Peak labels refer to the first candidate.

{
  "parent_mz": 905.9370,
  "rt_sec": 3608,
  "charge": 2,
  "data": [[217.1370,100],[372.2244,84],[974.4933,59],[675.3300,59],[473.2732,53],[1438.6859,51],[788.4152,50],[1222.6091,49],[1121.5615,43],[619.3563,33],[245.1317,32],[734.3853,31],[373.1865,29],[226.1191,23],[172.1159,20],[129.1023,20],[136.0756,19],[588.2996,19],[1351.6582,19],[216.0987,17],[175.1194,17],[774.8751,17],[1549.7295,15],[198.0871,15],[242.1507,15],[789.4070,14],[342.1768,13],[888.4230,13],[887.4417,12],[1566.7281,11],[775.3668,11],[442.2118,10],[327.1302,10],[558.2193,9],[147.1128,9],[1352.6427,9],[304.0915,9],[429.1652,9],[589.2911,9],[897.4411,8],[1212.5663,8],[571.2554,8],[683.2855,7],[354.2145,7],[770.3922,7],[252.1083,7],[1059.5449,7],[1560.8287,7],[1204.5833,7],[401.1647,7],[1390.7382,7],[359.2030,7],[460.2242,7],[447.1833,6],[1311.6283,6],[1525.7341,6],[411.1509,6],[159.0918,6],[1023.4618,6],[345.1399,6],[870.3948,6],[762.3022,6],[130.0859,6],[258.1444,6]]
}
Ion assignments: y1 +K 147.1128 | y3 +PQ 372.2244 | y4 +T 473.2732 | y5 +D 588.2996 | y6 +S 675.3300 | y7 +L 788.4152 | y8 +W 974.4933 | y9 +F 1121.5615 | y10 +T 1222.6091 | y11 +E 1351.6582 | y12 +S 1438.6859 | b2 +MI 245.1317 | b3 +Q 373.1865 | b4 +S 460.2242 | b8 1023.4618 | y1-H2O 129.1023 | y1-NH3 130.0859 | y2-NH3 258.1444 | y3-H2O 354.2145 | y13-NH3 1549.7295 | y13-H2O(2+) 774.8751 | y13-NH3(2+) 775.3668 | b4-H2O 442.2118 | b5-H2O 571.2554 | a2 217.1370 | internal QS-H2O 198.0871 | internal QS 216.0987 | internal PQ 226.1191 | internal IQ 242.1507 | internal QSE-H2O 327.1302 | internal QSE 345.1399 | internal SDTP 401.1647 | immonium W 159.0918
Suggested sequence: MIQSETFWLSDTPQK
Match confidence: 99%
Chemical formula: C81H123N19O26S | Theoretical neutral mass: 1809.8607 Da | Precursor error: -0.7 ppm | Explained intensity: 72% | Cleavages seen: 12 of 14 | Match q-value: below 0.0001 | Precursor neutral mass: 1809.859 Da

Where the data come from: The sample under study is from Maribacter sp. MAR_2009_72. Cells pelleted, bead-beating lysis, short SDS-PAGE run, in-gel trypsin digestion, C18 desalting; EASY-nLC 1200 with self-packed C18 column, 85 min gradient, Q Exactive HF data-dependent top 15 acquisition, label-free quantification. Peptides were generated by digestion with trypsin. Mass spectrometer Q Exactive HF, fragmentation HCD.